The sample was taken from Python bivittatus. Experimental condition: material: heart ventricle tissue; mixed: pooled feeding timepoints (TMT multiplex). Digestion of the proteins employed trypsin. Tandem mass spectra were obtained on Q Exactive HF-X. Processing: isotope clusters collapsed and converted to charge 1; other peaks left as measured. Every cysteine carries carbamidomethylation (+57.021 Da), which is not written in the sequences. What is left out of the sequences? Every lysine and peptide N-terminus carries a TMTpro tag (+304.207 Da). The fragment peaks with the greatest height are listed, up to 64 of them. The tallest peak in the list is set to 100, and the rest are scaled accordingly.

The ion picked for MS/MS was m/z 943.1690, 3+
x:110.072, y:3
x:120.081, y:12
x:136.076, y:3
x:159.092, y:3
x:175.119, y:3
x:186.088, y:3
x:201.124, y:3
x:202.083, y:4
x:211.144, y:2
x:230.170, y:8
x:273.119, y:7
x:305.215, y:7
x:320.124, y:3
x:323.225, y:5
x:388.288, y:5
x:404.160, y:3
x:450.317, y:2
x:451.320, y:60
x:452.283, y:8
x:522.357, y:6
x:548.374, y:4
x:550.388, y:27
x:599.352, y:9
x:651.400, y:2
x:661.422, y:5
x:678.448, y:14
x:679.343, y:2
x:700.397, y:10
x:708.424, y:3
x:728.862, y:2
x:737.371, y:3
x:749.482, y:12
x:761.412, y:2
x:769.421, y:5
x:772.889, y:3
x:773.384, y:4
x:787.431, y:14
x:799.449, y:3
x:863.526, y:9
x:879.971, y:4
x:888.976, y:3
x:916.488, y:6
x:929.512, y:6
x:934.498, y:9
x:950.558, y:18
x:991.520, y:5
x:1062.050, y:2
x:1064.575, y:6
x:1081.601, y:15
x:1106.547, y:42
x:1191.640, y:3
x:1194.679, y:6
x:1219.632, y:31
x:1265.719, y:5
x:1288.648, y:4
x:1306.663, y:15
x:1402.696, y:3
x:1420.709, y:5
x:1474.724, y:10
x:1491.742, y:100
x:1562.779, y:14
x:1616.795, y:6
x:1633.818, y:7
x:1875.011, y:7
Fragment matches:
imm F: 120.081
NA internal: 186.088
LS internal: 201.124
SN internal: 202.083
SNA internal: 273.119
tag ion: 305.215
FGN[+0.9840] internal: 320.124
MSNA internal: 404.160
y1: 451.320
b1: 452.283
y2: 550.388
b2: 599.352
y3-NH3: 661.422
y3: 678.448
b3: 700.397
y4: 749.482
b4-H2O: 769.421
b4: 787.431
y5: 863.526
b5-H2O: 916.488
b5: 934.498
y6: 950.558
b6: 991.520
y7: 1081.601
b7: 1106.547
a8: 1191.640
y8: 1194.679
b8: 1219.632
y9: 1265.719
b9-H2O: 1288.648
b9: 1306.663
b10-H2O: 1402.696
b10: 1420.709
b11-NH3: 1474.724
b11: 1491.742
b12: 1562.779
b13-NH3: 1616.795
b13: 1633.818
Sequence: FFTSFGN[+0.9840]LSNAAAIMSNAQVK [99%]
Precursor mass error: -0.7 ppm | Matched intensity: 84% | Protein: Hemoglobin subunit beta-like (LOC103062685, A0A9F2RFP6) | Taxon: Python bivittatus | Order not shown by the fragments: none